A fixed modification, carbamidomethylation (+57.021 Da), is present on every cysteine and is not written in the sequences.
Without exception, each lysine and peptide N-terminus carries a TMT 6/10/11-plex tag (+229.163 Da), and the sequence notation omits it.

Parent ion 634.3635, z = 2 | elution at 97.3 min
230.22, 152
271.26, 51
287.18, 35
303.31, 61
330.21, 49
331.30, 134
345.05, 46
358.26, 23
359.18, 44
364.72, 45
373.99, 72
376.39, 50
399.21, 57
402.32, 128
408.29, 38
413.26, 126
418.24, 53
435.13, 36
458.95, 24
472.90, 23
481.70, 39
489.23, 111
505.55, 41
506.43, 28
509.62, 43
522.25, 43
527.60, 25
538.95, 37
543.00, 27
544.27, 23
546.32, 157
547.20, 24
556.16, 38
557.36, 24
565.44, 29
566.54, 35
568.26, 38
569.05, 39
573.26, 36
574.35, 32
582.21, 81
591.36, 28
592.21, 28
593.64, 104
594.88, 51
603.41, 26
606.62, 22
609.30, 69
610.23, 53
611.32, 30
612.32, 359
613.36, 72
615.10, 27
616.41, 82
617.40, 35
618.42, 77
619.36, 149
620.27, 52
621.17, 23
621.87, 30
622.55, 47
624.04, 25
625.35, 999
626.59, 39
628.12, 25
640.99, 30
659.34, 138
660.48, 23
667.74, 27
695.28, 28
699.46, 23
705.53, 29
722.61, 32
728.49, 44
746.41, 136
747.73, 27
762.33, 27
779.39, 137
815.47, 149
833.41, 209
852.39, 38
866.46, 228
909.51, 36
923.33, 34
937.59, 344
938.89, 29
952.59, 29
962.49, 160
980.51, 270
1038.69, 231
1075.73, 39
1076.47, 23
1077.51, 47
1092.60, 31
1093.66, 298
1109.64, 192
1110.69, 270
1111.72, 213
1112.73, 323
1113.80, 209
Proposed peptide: TASGLSSFLR
Certainty: 99%
Mods: only the fixed ones
Mass error: -0.8 ppm
Intensity explained: 44%
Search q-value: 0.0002
Neutral mass: 1266.712 Da
Peak identities:
b1+	331.30
b2+	402.32
y3-NH3+	418.24
b3+	489.23
y4+	522.25
b4+	546.32
b4+ isotope	547.20
y5-H2O+	591.36
y5+	609.30
precursor-H2O++	625.35
b5+	659.34
b5+ isotope	660.48
b6-H2O+	728.49
b6+	746.41
y7+	779.39
b7-H2O+	815.47
b7+	833.41
y8+	866.46
y9+	937.59
b8-H2O+	962.49
b8+	980.51
b9+	1093.66

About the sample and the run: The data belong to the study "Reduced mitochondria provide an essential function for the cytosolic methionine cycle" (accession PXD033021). The biological material was derived from Paratrimastix pyriformis. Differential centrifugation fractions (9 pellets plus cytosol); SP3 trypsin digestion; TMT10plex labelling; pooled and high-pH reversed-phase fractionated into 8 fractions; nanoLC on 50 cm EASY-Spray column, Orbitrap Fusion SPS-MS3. Sample conditions: material: cells; tmt channels: differential centrifugation subcellular fractions (LOPIT). The proteins were cleaved with trypsin. Instrument: Orbitrap Fusion (fragmentation by CID). Expect fragment mass errors of up to 0.5 m/z.